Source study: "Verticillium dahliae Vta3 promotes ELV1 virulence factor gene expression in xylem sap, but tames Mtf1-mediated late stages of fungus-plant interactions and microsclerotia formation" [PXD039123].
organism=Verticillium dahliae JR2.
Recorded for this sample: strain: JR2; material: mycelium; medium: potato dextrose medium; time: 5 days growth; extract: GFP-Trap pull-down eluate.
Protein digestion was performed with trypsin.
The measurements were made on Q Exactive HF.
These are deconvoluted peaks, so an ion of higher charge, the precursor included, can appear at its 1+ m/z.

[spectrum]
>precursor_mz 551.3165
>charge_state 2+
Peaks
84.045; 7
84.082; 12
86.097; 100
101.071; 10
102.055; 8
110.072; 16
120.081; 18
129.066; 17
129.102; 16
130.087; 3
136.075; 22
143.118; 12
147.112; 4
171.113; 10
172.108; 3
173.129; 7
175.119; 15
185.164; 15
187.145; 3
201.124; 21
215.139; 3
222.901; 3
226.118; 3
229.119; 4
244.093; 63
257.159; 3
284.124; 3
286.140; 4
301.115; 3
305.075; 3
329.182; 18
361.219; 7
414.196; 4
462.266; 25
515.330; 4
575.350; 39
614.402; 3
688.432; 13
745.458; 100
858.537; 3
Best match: AGDIGLITSVR
Probability: 99%
Theoretical neutral mass: 1100.6190 Da; Mass error: -0.5 ppm; Intensity explained: 73%; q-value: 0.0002; Order taken from the database: A1-G2, S9-V10
Explained peaks: imm L/I at 86.097 | y7 at 745.458 | b3 at 244.093 | y5 at 575.350 | y4 at 462.266 | internal DI-CO at 201.124 | b2 at 129.066 | y1 at 175.119 | y6 at 688.432 | internal IG-CO at 143.118 | a2 at 101.071 | internal IG at 171.113 | y3 at 361.219 | b5 at 414.196 | internal DI at 229.119 | internal GDI at 286.140 | internal IT at 215.139 | y2-NH3 at 257.159 | y8 at 858.537 | internal IT-CO at 187.145